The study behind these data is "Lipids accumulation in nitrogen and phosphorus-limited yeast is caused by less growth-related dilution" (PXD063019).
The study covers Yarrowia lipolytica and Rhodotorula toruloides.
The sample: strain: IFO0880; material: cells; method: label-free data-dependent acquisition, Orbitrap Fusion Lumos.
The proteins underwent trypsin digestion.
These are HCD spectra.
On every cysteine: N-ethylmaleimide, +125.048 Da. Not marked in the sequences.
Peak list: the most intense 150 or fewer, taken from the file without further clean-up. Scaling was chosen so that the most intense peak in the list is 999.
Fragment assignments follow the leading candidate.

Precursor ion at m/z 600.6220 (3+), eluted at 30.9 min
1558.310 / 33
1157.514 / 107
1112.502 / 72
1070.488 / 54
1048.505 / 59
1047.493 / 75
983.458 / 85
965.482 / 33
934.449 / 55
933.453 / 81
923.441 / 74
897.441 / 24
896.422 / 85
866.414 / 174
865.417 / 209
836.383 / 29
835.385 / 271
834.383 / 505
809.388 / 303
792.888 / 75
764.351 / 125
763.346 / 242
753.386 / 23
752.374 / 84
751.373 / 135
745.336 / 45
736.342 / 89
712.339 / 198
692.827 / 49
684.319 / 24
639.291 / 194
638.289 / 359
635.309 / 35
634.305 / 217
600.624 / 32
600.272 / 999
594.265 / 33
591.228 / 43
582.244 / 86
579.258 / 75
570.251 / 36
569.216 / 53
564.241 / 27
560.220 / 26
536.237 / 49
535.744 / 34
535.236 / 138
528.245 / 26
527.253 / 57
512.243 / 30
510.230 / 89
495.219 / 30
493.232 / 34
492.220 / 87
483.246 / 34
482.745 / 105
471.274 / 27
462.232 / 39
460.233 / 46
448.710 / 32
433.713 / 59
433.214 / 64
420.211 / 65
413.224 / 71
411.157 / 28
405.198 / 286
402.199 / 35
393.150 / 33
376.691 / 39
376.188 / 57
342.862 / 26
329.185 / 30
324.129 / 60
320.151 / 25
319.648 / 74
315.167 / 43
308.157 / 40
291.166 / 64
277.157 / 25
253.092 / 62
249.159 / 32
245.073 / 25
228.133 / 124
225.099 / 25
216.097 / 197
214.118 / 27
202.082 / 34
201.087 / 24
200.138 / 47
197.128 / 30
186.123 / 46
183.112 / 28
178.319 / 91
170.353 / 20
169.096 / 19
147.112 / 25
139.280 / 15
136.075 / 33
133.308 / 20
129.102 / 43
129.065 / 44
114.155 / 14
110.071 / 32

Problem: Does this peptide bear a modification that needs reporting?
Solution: Nope.

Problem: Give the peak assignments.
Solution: 413.224 y3 +HTR, 528.245 y4 +D, 712.339 y6 +PS, 809.388 y7 +P, 405.198 y7^2+, 896.422 y8 +S, 448.710 y8^2+, 983.458 y9 +S, 1070.488 y10 +S, 1157.514 y11 +S, 579.258 y11^2+, 692.827 y13^2+ +NL, 736.342 y14^2+ +S, 792.888 y15^2+ +L, 216.097 b2 +TN, 329.185 b3 +L, 570.251 y11-18^2+, 684.319 y13-17^2+, 512.243 b5-18, 600.624 parent^3+, 315.167 internal NLS, 402.199 internal SNLS, 110.071 immonium H

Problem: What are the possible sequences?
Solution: TNLSNLSSSSPPSDHTR (99%)
Likely also present: DHASVQINVAEVDESGK, charge 3, m/z 599.96; its peaks: 147.112 y1, 253.092 b2, 291.166 y3, 324.129 b3, 420.211 y4, 510.230 b5, 535.236 y5, 634.305 y6, 638.289 b6, 751.373 b7, 763.346 y7, 834.383 y8, 865.417 b8, 933.453 y9, 1047.493 y10